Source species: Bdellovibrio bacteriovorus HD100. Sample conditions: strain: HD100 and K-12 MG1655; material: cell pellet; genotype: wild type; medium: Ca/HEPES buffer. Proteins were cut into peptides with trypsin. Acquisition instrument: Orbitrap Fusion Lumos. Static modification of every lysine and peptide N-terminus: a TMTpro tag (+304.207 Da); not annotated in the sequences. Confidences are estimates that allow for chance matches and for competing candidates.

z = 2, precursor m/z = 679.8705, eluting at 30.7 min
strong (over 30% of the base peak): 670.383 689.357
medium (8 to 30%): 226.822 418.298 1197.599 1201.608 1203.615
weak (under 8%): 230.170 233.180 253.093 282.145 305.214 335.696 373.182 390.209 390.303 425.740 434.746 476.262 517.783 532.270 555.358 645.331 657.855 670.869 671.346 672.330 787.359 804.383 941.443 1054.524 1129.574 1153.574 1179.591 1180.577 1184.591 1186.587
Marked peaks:
y6	689.357
b3	670.383
b1	418.298
a1	390.303
y8	941.443
y6-NH3	672.330
intact tag	305.214
b2	555.358
y7	804.383
precursor-H2O++	670.869
y3	390.209
b5++	434.746
y7-NH3	787.359
b6-H2O++	476.262
y3-NH3	373.182
int(HD)	253.093
b5-H2O++	425.740
Best match: IHDPTTTNR, probability 99%
Formula: C51[13C]7H96N16[15N]2O19
Monoisotopic mass: 1357.7275 Da
Mass error: -0.8 ppm
Bonds covered: 5 of 8
Protein match: Peptide methionine sulfoxide reductase MsrA (msrA, Q6MP12)
Residues: 111-119
Organism: Bdellovibrio bacteriovorus
Observed mass: 1357.726 Da